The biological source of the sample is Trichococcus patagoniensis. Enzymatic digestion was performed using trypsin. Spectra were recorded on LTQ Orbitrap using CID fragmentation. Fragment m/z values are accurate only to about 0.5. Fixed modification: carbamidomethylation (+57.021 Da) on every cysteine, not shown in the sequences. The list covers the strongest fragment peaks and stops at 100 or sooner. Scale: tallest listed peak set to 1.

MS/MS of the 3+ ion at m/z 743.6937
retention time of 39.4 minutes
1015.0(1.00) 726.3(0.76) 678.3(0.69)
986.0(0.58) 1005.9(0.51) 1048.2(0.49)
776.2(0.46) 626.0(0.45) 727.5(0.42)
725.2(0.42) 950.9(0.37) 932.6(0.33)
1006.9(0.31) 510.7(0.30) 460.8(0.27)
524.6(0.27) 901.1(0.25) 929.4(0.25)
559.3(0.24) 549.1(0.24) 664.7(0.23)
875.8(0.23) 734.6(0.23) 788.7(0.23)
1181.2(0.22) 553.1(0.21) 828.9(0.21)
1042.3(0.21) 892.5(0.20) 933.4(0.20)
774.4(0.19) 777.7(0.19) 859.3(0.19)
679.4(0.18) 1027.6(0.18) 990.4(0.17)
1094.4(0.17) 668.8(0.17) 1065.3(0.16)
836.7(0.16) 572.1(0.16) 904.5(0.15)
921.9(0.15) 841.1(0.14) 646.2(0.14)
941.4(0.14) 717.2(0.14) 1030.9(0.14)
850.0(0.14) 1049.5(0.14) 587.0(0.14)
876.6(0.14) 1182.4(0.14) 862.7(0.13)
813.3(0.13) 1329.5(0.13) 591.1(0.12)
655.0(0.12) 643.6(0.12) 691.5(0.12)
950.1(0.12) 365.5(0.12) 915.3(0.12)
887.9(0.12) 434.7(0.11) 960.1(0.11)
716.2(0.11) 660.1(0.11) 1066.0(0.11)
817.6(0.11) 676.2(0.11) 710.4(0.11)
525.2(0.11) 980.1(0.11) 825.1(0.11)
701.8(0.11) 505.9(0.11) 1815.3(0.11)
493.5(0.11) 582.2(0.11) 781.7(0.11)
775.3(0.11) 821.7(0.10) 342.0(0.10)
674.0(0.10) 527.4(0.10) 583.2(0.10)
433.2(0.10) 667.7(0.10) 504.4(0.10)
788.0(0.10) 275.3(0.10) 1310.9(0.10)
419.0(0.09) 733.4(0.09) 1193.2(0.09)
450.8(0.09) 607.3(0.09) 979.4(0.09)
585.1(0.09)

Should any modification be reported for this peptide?
None to report.

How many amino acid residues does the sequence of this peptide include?
Residues: 20.

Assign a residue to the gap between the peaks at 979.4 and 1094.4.
The peaks are 115.0 apart, matching aspartate (D) with residue mass 115.0.

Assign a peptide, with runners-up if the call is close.
- VTEDEQKAFSDSDVEALFAK	99%

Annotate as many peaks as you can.
524.6 [b9^2], 549.1 [y5], 591.1 [y11^2], 626.0 [b11^2], 660.1 [y6-H2O or b12-H2O^2], 664.7 [y12^2], 678.3 [y6], 679.4 [y6+i], 726.3 [b13^2], 776.2 [b14^2], 901.1 [b8], 932.6 [b17^2], 950.9 [y17^2], 979.4 [y9], 1015.0 [y18^2], 1048.2 [b9], 1065.3 [y19^2], 1094.4 [y10], 1181.2 [y11], 1182.4 [y11+i]

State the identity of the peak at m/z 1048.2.
Assignment for m/z 1048.2: b9, i.e. the first 9 residues (VTEDEQKAF), charge 1+.